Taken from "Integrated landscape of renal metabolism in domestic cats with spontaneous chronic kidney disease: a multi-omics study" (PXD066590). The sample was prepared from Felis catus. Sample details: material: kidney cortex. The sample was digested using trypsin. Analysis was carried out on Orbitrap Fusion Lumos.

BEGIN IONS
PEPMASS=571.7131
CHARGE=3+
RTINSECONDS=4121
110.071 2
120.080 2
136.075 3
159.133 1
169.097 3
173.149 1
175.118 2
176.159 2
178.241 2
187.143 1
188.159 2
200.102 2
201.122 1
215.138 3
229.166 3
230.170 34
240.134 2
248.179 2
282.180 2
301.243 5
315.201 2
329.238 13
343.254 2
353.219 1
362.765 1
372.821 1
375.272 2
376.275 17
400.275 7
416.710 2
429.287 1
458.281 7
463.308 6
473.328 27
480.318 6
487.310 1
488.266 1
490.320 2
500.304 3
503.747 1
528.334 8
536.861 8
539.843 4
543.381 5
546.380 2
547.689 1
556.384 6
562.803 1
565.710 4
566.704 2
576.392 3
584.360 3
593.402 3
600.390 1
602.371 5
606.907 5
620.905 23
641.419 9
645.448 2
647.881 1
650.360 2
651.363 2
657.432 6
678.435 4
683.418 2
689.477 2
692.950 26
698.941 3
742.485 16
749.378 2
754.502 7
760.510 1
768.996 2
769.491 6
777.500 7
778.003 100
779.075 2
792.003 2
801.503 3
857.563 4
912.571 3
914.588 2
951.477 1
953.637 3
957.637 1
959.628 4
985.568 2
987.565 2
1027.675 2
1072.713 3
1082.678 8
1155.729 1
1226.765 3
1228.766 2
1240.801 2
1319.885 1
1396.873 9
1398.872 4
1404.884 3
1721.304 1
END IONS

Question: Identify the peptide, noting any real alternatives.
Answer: (tmt)-VAQILK(tmt)EPK(tmt), confident

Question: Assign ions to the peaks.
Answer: y1 +K(tmt) = 376.28, y2 +P = 473.33, y3 +E = 602.37, y4 +K(tmt) = 959.63, y4 2+ = 480.32, y5 +L = 1072.71, y5 2+ = 536.86, y6 2+ +I = 593.40, y7 2+ +Q = 657.43, y8 2+ +A = 692.95, b1 +(tmt)-V = 329.24, b2 +A = 400.28, b3 +Q = 528.33, b4 +I = 641.42, b5 +L = 754.50, b6 2+ +K(tmt) = 556.38, b7 +E = 1240.80, b7 2+ = 620.91, y3-H2O = 584.36, a1 = 301.24, prec-H2O 3+ = 565.71, int. LK(tmt)E = 600.39, intact tag = 230.17

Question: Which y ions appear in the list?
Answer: y1, y2, y3, y4, y5, y6, y7 and y8.

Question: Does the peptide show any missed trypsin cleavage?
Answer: The peptide has 1, after K6.

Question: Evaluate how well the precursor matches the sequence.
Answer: The error is +0.3 ppm relative to the theoretical m/z of 571.7129.